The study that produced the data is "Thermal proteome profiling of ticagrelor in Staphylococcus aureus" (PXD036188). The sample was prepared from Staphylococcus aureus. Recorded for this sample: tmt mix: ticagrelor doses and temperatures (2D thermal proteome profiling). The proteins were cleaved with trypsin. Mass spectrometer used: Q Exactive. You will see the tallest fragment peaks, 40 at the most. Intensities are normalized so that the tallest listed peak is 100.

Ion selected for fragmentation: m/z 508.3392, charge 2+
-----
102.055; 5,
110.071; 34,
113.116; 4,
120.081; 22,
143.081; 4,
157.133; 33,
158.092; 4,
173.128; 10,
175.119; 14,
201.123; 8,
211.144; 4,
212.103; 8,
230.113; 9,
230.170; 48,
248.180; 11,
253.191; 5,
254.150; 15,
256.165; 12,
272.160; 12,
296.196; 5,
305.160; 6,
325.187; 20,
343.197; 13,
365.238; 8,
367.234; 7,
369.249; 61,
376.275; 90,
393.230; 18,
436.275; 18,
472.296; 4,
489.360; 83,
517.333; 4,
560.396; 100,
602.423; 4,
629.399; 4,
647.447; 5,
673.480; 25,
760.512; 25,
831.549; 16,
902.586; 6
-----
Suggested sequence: IAASLALK[TMT6plex] (confident)
Modifications: a TMT 6/10/11-plex tag on K8; Elemental formula: C44[13C]4H87N10[15N]O12; Monoisotopic mass: 1014.6640 Da; Precursor mass error: -0.2 ppm; Measured neutral mass: 1014.664 Da; Order taken from the database: none
Assigned peaks: 143.081: internal AA, 157.133: a2, 173.128: internal SL-CO, 201.123: internal SL, 212.103: internal AAS-H2O, 230.113: internal AAS, 230.170: whole tag, 254.150: internal ASL-H2O, 256.165: b3, 272.160: internal ASL, 325.187: b4-H2O, 343.197: b4, 376.275: y1, 489.360: y2, 560.396: y3, 673.480: y4, 760.512: y5, 831.549: y6, 902.586: y7